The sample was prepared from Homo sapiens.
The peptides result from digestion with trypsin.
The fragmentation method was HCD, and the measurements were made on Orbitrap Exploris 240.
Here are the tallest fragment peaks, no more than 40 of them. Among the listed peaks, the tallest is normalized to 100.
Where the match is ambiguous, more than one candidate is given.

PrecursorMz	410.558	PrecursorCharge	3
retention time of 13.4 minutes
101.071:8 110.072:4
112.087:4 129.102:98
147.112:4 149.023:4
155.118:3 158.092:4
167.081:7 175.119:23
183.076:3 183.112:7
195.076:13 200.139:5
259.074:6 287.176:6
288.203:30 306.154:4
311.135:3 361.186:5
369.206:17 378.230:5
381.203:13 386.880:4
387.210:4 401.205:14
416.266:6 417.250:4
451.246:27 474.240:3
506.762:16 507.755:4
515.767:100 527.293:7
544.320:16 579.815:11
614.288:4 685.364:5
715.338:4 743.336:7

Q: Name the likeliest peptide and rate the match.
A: {"AKEAQERELR": 0.99}

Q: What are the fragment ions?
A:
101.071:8 [imm Q] 110.072:4 [unassigned]
112.087:4 [imm R-NH3] 129.102:98 [unassigned]
147.112:4 [unassigned] 149.023:4 [unassigned]
155.118:3 [unassigned] 158.092:4 [y1-NH3]
167.081:7 [unassigned] 175.119:23 [y1]
183.076:3 [unassigned] 183.112:7 [b2-NH3]
195.076:13 [unassigned] 200.139:5 [b2]
259.074:6 [unassigned] 287.176:6 [y4++]
288.203:30 [y2] 306.154:4 [unassigned]
311.135:3 [unassigned] 361.186:5 [unassigned]
369.206:17 [unassigned] 378.230:5 [unassigned]
381.203:13 [unassigned] 386.880:4 [y9+++]
387.210:4 [unassigned] 401.205:14 [unassigned]
416.266:6 [unassigned] 417.250:4 [unassigned]
451.246:27 [y7++] 474.240:3 [unassigned]
506.762:16 [y8-H2O++] 507.755:4 [unassigned]
515.767:100 [y8++] 527.293:7 [unassigned]
544.320:16 [unassigned] 579.815:11 [y9++]
614.288:4 [unassigned] 685.364:5 [y5-NH3]
715.338:4 [unassigned] 743.336:7 [unassigned]